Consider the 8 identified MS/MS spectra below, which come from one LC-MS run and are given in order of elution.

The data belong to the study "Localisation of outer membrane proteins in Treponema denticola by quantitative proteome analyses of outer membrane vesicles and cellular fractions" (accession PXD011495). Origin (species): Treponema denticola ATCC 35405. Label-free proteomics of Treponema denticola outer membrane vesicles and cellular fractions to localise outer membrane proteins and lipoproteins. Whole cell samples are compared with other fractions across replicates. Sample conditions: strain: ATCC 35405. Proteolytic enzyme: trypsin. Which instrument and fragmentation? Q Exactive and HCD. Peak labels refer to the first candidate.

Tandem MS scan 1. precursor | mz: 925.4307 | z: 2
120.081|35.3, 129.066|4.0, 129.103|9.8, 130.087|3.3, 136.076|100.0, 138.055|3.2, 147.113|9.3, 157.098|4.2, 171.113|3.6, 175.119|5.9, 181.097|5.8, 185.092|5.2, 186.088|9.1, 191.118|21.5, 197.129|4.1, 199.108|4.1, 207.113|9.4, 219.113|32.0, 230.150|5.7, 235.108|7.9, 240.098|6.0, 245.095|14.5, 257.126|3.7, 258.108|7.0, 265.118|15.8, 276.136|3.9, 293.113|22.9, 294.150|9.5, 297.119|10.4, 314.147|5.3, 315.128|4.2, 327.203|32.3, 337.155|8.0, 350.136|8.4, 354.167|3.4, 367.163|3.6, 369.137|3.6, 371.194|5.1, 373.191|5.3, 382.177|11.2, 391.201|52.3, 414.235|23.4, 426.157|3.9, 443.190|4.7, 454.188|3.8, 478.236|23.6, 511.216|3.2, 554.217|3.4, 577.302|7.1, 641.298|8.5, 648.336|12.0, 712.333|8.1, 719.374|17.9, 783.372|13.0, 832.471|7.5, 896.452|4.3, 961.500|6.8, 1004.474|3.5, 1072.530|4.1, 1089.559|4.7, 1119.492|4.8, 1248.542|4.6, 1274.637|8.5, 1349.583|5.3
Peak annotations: y1 +K at 147.113, y2 +M[Oxidation] at 294.150, y3 +P at 391.201, y4 +S at 478.236, y5 +Y at 641.298, y6 +A at 712.333, y7 +A at 783.372, y8 +I at 896.452, b2 +FA at 219.113, b3 +Y at 382.177, b4 +E at 511.216, y1-H2O at 129.103, y1-NH3 at 130.087, y2-CH4SO at 230.150, y2-H2O at 276.136, y3-CH4SO at 327.203, y3-H2O at 373.191, y4-CH4SO at 414.235, y5-CH4SO at 577.302, y6-CH4SO at 648.336, y7-CH4SO at 719.374, y9-CH4SO at 961.500, y10-CH4SO at 1089.559, y12-CH4SO at 1274.637, a2 at 191.118, internal SP-CO at 157.098, internal SP at 185.092, internal GQ at 186.088, internal AY-CO at 207.113, internal AY at 235.108, internal QE-H2O at 240.098, internal PM[Oxidation] at 245.095, internal QQ at 257.126, internal QE at 258.108, internal YE-CO at 265.118, internal YE at 293.113, internal EGQ-H2O at 297.119, internal GQQ at 314.147, internal EGQ at 315.128, internal YEG at 350.136, internal QEI at 371.194, internal EGQQ at 443.190, F immonium at 120.081, Y immonium at 136.076
Candidates:
- FAYEGQQEIAAYSPM[Oxidation]K picked at isotope +1 99%

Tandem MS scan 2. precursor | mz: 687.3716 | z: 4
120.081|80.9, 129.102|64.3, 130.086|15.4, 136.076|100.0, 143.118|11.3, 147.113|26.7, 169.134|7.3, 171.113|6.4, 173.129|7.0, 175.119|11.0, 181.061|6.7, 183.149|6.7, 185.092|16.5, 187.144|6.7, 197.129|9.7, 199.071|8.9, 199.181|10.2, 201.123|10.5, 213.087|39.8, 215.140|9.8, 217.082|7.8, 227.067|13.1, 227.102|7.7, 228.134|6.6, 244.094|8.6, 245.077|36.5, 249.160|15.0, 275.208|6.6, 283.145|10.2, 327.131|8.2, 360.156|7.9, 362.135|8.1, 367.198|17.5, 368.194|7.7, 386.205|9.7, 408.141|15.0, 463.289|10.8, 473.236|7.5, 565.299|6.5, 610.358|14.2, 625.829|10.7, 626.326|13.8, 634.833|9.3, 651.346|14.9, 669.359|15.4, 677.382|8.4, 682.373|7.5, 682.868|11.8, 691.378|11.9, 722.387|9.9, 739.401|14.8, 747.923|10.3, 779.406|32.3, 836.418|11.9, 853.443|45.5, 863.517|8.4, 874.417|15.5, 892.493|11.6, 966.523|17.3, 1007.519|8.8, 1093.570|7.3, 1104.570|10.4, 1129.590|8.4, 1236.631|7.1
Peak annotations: y1 +K at 147.113, y3 +GY at 367.198, y6 +GNI at 651.346, y7 +A at 722.387, y8 +G at 779.406, y9 +L at 892.493, y10 +D at 1007.519, y11 +P at 1104.570, y12++ +F at 626.326, y13++ +I at 682.868, y14++ +L at 739.401, b4 at 386.205, b5 +S at 473.236, b7 +PV at 669.359, b13++ at 634.833, b14++ +L at 691.378, b15++ +I at 747.923, y1-H2O at 129.102, y1-NH3 at 130.086, b4-H2O at 368.194, b4-NH3++ at 185.092, b13-H2O++ at 625.829, b14-H2O++ at 682.373, internal LG-CO at 143.118, internal PV-CO at 169.134, internal LG at 171.113, internal TL-CO at 187.144, internal PV at 197.129, internal PD at 213.087, internal TL at 215.140, internal NI at 228.134, internal FPD at 360.156, F immonium at 120.081, Y immonium at 136.076
Candidates:
- KAADSPVKGQANTLIFPDLGAGNIGYK picked at isotope +1 99%

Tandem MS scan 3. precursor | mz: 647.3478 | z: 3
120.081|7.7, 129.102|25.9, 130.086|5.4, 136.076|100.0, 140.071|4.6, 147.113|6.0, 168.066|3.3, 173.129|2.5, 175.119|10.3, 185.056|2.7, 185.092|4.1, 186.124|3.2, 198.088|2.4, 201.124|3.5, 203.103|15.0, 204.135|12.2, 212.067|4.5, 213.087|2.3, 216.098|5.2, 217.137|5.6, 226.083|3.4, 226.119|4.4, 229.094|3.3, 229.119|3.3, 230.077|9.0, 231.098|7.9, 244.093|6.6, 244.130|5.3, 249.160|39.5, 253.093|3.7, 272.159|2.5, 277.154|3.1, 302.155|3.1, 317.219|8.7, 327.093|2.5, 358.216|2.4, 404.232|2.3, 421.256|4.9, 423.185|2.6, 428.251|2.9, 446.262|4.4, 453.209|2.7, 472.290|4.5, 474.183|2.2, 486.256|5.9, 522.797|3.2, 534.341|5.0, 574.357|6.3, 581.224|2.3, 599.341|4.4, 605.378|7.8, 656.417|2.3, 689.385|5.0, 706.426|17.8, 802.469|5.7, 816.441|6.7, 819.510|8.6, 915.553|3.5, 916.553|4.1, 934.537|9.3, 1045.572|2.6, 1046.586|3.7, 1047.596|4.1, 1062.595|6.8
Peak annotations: y1 +K at 147.113, y2 +G at 204.135, y3 +L at 317.219, y4 +E at 446.262, y5 +K at 574.357, y6 +D at 689.385, y7 +L at 802.469, y8 +I at 915.553, y9 +M at 1046.586, b2 +YI at 277.154, y1-H2O at 129.102, y1-NH3 at 130.086, y2-H2O at 186.124, y4-H2O at 428.251, a2 at 249.160, internal NT-H2O at 198.088, internal ID-CO at 201.124, internal NT at 216.098, internal NN at 229.094, internal ID at 229.119, internal DN at 230.077, internal DK at 244.130, internal TGL at 272.159, internal GLM at 302.155, internal LMI at 358.216, internal LDKE at 486.256, Y immonium at 136.076, y8 iso1 at 916.553, y9 iso1 at 1047.596
Candidates:
- YIDNNTGLMILDKELGK picked at isotope +3 85%

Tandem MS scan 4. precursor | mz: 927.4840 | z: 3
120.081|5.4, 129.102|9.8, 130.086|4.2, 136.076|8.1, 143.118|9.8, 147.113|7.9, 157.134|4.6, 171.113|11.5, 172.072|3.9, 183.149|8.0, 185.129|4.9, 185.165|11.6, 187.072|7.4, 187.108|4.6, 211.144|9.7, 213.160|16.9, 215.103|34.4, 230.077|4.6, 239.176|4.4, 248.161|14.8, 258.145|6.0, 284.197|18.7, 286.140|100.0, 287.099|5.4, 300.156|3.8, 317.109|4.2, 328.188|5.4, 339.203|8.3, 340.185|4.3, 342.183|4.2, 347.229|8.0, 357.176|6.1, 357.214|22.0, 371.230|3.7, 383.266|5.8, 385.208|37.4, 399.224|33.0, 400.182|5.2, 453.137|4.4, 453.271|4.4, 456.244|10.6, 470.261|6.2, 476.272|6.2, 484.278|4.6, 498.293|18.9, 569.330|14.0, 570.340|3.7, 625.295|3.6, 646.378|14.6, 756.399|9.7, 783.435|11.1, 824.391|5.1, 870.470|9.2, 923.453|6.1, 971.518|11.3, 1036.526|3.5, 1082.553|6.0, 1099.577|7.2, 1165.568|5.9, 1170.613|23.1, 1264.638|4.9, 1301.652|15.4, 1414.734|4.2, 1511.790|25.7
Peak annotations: y1 +K at 147.113, y2 +T at 248.161, y3 +V at 347.229, y4 +E at 476.272, y6 +GL at 646.378, y7 +H at 783.435, y8 +S at 870.470, y9 +T at 971.518, y10 +Q at 1099.577, y11 +A at 1170.613, y12 +M at 1301.652, y13 +L at 1414.734, y14 +P at 1511.790, y14++ at 756.399, b2 +VD at 215.103, b3 +A at 286.140, b4 +V at 385.208, b5 +I at 498.293, y1-H2O at 129.102, y1-NH3 at 130.086, y10-NH3 at 1082.553, a2 at 187.108, a3 at 258.145, a4 at 357.214, internal AV-CO at 143.118, internal AL-CO at 157.134, internal AV at 171.113, internal GN at 172.072, internal PL-CO at 183.149, internal AL at 185.129, internal VI-CO at 185.165, internal DA at 187.072, internal PL at 211.144, internal VI at 213.160, internal ND at 230.077, internal AVI at 284.197, internal GND at 287.099, internal GLE at 300.156, internal NDS at 317.109, internal PLM at 342.183, internal AVIV at 383.266, internal DAVI at 399.224, internal LGND at 400.182
Candidates:
- VDAVIVALGNDSNPLMAQTSHGLEVTK picked at isotope +1 98%

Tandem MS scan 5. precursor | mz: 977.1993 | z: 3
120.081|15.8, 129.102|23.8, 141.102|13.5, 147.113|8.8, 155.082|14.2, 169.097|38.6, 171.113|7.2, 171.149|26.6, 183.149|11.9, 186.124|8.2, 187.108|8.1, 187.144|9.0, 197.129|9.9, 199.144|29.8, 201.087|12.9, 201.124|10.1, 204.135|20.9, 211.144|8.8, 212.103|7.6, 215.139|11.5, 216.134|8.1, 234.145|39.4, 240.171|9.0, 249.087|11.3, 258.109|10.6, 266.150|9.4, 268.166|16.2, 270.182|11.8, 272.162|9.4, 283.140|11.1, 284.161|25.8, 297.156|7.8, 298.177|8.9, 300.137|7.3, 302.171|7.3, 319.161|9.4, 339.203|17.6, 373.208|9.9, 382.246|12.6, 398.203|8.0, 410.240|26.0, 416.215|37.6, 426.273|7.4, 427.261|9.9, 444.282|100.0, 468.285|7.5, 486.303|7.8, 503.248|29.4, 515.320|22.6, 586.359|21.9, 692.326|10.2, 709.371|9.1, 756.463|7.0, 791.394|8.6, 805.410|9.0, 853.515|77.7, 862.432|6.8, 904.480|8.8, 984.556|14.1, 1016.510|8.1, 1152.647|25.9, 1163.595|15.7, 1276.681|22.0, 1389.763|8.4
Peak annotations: y1 +K at 147.113, y2 +S at 234.145, y4 +PI at 444.282, y5 +A at 515.320, y6 +A at 586.359, y8 +GI at 756.463, y9 +P at 853.515, y9++ at 427.261, y10 +M at 984.556, y12 +PA at 1152.647, b2 +LT at 215.139, b3 +S at 302.171, b11 at 1163.595, b12 +L at 1276.681, b13 +I at 1389.763, y1-H2O at 129.102, y2-H2O at 216.134, y4-H2O at 426.273, b2-H2O at 197.129, b3-H2O at 284.161, b5-H2O at 468.285, a2 at 187.144, internal PA-CO at 141.102, internal PG at 155.082, internal PA at 169.097, internal AV at 171.113, internal PI-CO at 183.149, internal GK at 186.124, internal VS at 187.108, internal SL at 201.124, internal PI at 211.144, internal NP at 212.103, internal PGI at 268.166, internal SLA at 272.162, internal NPA at 283.140, internal PIS at 298.177, internal PAM at 300.137, internal PGIA at 339.203, internal TSLA at 373.208, internal PGIAA at 410.240
Candidates:
- LTSLAVDGKYDLIVSSNPAMPGIAAPISK picked at isotope +1 98%

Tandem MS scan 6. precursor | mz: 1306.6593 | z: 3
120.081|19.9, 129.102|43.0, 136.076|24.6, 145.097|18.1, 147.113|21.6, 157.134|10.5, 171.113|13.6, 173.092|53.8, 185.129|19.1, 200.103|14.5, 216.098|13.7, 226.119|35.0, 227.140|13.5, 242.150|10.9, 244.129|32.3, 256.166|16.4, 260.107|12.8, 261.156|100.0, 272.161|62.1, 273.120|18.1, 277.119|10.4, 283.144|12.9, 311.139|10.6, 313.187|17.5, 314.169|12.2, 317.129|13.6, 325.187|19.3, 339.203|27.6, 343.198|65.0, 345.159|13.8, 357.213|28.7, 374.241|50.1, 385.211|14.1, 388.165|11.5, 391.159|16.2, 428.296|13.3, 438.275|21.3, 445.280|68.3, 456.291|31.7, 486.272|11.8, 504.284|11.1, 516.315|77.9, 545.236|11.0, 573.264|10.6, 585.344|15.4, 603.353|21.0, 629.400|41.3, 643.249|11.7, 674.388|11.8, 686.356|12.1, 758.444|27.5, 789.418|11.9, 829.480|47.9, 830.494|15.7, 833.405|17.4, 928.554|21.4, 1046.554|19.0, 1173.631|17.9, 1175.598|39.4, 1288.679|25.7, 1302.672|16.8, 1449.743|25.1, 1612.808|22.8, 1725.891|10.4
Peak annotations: y1 +K at 147.113, y2 +N at 261.156, y3 +L at 374.241, y4 +A at 445.280, y5 +A at 516.315, y6 +I at 629.400, y7 +E at 758.444, y8 +A at 829.480, y9 +V at 928.554, y11 +NM at 1173.631, y12 +E at 1302.672, y13 +F at 1449.743, y14 +Y at 1612.808, y15 +L at 1725.891, b2 +TA at 173.092, b3 +V at 272.161, b4 +A at 343.198, b6 +LF at 603.353, b7 +A at 674.388, b8 +D at 789.418, b10 +KE at 1046.554, b11 +E at 1175.598, b12 +I at 1288.679, y1-H2O at 129.102, y2-NH3 at 244.129, y3-NH3 at 357.213, b4-H2O at 325.187, b5-H2O at 438.275, b6-H2O at 585.344, a2 at 145.097, internal AL-CO at 157.134, internal AV at 171.113, internal AL at 185.129, internal QA at 200.103, internal NT at 216.098, internal AVA at 242.150, internal IAA at 256.166, internal MQ at 260.107, internal GNT at 273.120, internal FE at 277.119, internal YF-CO at 283.144, internal YF at 311.139, internal QAL at 313.187, internal AEI at 314.169, internal GMQ at 317.129, internal NMV at 345.159, internal AEIA at 385.211, internal GMQA at 388.165, internal FEN at 391.159, F immonium at 120.081, Y immonium at 136.076
Candidates:
- TAVALFADKEEIGSVGNTGMQALYFENMVAEIAALNK picked at isotope +2 95%

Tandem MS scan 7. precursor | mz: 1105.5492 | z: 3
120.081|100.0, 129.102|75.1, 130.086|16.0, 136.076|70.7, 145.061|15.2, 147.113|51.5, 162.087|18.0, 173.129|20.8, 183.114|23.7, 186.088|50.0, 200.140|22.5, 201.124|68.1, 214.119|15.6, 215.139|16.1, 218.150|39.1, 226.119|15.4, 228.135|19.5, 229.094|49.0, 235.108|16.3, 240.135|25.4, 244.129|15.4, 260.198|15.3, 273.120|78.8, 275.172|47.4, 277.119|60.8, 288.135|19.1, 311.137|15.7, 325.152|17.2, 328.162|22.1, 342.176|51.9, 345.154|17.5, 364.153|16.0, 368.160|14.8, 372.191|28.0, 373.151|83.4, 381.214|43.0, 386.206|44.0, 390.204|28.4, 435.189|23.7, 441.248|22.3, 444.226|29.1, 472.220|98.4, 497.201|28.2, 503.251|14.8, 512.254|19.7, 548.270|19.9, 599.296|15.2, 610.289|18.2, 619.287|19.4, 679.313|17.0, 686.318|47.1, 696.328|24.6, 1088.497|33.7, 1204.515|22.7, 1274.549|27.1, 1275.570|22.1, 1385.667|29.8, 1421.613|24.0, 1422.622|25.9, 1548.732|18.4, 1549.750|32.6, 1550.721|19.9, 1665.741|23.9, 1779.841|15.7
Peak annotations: y1 +K at 147.113, y2 +A at 218.150, y3 +Y at 381.214, y4 +M at 512.254, y6 +SS at 686.318, y10 at 1088.497, y12 +AD at 1274.549, y13 +F at 1421.613, b2 +LS at 201.124, b4 +GQ at 386.206, y1-H2O at 129.102, y1-NH3 at 130.086, y2-H2O at 200.140, b2-H2O at 183.114, b3-H2O at 240.135, b7-NH3 at 696.328, a2 at 173.129, internal SGQ at 273.120, internal VNN at 328.162, internal QVN at 342.176, internal GYF at 368.160, internal SGQV at 372.191, internal FEI at 390.204, internal VNNL at 441.248, internal GYFE at 497.201, F immonium at 120.081, Y immonium at 136.076, y13 iso1 at 1422.622
Candidates:
- LSGQVNNLVGYFEILDKFADSSLDSSMYAK picked at isotope +3 90%

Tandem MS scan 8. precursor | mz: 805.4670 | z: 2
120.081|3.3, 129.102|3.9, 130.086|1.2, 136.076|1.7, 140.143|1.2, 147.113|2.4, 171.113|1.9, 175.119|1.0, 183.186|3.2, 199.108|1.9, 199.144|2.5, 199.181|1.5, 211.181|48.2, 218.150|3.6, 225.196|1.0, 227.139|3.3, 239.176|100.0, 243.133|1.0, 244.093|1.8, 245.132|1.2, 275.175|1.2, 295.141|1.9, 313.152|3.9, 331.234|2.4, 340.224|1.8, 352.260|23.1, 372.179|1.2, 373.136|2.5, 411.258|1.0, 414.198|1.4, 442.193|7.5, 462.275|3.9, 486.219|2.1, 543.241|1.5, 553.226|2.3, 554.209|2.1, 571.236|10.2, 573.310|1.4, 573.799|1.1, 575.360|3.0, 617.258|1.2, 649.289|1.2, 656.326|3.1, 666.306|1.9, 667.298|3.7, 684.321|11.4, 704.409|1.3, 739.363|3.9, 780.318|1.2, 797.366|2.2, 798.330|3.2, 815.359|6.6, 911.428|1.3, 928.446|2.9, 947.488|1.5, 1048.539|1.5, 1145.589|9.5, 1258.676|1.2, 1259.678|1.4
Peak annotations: y1 +K at 147.113, y2 +A at 218.150, y3 +I at 331.234, y4 +M at 462.275, y5 +L at 575.360, y6 +E at 704.409, y8 +NE at 947.488, y9 +T at 1048.539, y10 +P at 1145.589, y11 +I at 1258.676, b2 +[Delta:H(2)C(2)]-VL at 239.176, b3 +I at 352.260, y1-H2O at 129.102, y1-NH3 at 130.086, a2 at 211.181, internal PT-CO at 171.113, internal PT at 199.108, internal EL at 243.133, internal NE at 244.093, internal LM at 245.132, internal PTN-H2O at 295.141, internal PTN at 313.152, internal EEL at 372.179, internal NEE at 373.136, internal PTNE at 442.193, internal NEEL at 486.219, internal PTNEE at 571.236, internal PTNEEL at 684.321, y11 iso1 at 1259.678
Candidates:
- [Delta:H(2)C(2)]-VLIIPTNEELMIAK 85%